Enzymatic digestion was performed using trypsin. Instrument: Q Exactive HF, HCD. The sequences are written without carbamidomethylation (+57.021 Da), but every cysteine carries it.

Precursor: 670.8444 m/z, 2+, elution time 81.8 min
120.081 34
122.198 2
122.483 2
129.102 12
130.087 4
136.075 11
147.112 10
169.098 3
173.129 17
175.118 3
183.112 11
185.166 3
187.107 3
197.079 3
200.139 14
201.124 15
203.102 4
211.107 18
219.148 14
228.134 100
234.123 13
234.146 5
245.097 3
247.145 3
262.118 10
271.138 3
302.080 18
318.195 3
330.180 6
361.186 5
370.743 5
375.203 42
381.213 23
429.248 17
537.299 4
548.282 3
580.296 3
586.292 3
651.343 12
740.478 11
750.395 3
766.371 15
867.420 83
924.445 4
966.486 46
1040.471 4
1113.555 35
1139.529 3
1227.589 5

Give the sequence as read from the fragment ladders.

From precursor m/z 670.8444 and charge 2+, the neutral mass comes to 1339.674 Da.

y ions: C-terminus first, starting mass water plus a proton (19.018):
y1 147.112: +128.094 = K
y2 234.146: +87.034 = S
y3 381.213: +147.067 = F
y ion 537.299: +156.086 = tentatively R, or G + V, order unknown
y ion 651.343: +114.044 = N
y ion 766.371: +115.028 = D
y ion 867.420: +101.049 = T
y ion 966.486: +99.066 = V
y ion 1113.555: +147.069 = F
y ion 1227.589: +114.034 = N
The whole peptide (MH+) lies 113.09 above the last y ion, matching L/I

We read the b series from the N-terminus, starting from a proton (1.007):
b2 228.134: +227.127 = tentatively A + R, or L/I + N, or Q + V, order unknown
b3 375.203: +147.069 = F

Result: LNFVTDN{156.086}FSK, incomplete where a mass is shown. Mass does not tell L from I, so L stands for either.

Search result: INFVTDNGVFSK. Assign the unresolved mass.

156.086: GV, 156.090 by calculation
Peptide mass: 1339.677 Da (calculated).

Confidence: firm, 99%
Assigned peaks: 147.112 [y1+], 234.146 [y2+], 381.213 [y3+], 537.299 [y5+], 651.343 [y6+], 766.371 [y7+], 867.420 [y8+], 966.486 [y9+], 1113.555 [y10+], 1227.589 [y11+], 228.134 [b2+], 375.203 [b3+], 129.102 [y1-H2O+], 130.087 [y1-NH3+], 211.107 [b2-NH3+], 200.139 [a2+], 173.129 [VT-CO internal], 183.112 [VT-H2O internal], 201.124 [VT internal], 219.148 [FV-CO internal], 234.123 [NF-CO internal], 247.145 [FV internal], 262.118 [NF internal], 271.138 [NGV internal], 361.186 [NFV internal], 120.081 [imm F]